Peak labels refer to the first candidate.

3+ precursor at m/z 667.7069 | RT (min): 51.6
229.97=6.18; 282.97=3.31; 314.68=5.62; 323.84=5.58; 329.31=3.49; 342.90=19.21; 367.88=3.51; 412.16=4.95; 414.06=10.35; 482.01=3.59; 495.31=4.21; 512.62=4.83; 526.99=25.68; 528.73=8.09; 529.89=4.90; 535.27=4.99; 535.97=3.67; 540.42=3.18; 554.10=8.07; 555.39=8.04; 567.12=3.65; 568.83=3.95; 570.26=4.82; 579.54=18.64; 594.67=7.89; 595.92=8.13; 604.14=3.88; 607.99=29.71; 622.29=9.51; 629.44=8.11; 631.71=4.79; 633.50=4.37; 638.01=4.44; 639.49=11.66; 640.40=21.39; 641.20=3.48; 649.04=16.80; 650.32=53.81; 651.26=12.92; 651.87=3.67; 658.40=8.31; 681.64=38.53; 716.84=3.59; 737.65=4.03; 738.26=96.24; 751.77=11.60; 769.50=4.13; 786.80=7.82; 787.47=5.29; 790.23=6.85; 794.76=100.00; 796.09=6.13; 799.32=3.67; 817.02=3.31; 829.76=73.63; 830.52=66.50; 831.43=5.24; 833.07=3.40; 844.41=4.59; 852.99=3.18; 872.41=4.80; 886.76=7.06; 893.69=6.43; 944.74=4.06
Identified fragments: 579.54 y11^2, 607.99 y12^2 +G, 681.64 y13^2 +F, 738.26 y14^2 +L, 794.76 y15^2 +I, 829.76 y16^2 +A, 629.44 y19^3 +GGL, 229.97 b3 +DGG, 342.90 b4 +L, 414.06 b5 +A, 526.99 b6 +I, 640.40 b7 +L, 844.41 b9 +FG, 622.29 b7-H2O
Best candidate: DGGLAILFGNLAEEGAVVKK
Confidence in the match: fairly high, 90%
Next best: none close
Modifications: none; Calculated mass: 2000.0942 Da; Share of listed intensity explained: 54%; Backbone bonds with an ion: 8 of 19; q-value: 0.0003; Species: Akkermansia muciniphila

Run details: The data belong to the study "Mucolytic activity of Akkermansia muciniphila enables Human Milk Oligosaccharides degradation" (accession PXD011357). Taxonomy: Akkermansia muciniphila ATCC BAA-835. The sample: strain: Muc T (ATCC BAA-835); material: cells; genotype: wild type; medium: basal medium with 0.5% purified mucin; time: 15 h. Protein cleavage by trypsin. Spectra from LTQ Orbitrap, fragmentation method CID. Fragment tolerance: 0.5 m/z.